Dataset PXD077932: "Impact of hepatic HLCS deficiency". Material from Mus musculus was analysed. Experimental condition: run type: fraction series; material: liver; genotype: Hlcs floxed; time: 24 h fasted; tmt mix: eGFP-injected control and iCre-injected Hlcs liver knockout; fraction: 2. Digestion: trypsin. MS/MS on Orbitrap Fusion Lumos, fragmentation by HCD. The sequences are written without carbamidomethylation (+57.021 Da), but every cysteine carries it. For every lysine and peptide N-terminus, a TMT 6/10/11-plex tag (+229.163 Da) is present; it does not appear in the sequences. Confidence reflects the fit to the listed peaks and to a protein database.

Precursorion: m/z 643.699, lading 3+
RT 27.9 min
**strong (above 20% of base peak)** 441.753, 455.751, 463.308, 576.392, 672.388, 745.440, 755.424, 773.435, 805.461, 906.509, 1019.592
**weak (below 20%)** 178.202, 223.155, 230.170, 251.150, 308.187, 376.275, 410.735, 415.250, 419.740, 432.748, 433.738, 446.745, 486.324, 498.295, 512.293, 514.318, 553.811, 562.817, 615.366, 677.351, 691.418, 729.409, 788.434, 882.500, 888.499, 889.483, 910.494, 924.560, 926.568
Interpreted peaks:
mz,ion
773.435,b6
906.509,y6
463.308,y2
755.424,b6-H2O
576.392,y3
672.388,b5
455.751,b7++
745.440,a6
805.461,y5
1019.592,y7
691.418,y4
230.170,intact tag
514.318,b3
615.366,b4
376.275,y1
446.745,b7-H2O++
415.250,b2
677.351,b11++
910.494,b7
882.500,a7
512.293,b8++
251.150,internal HL
553.811,b9-H2O++
486.324,a3
889.483,y6-NH3
888.499,y6-H2O
223.155,y2-H2O++
562.817,b9++
788.434,y5-NH3
Suggested sequence: GQVTGTHLTNDISK
Estimated probability: 0.99
Monoisotopic mass: 1928.0733 Da
Bonds covered: 12 of 13
Protein's organism: Mus musculus
Stretches of unproven order: G1-Q2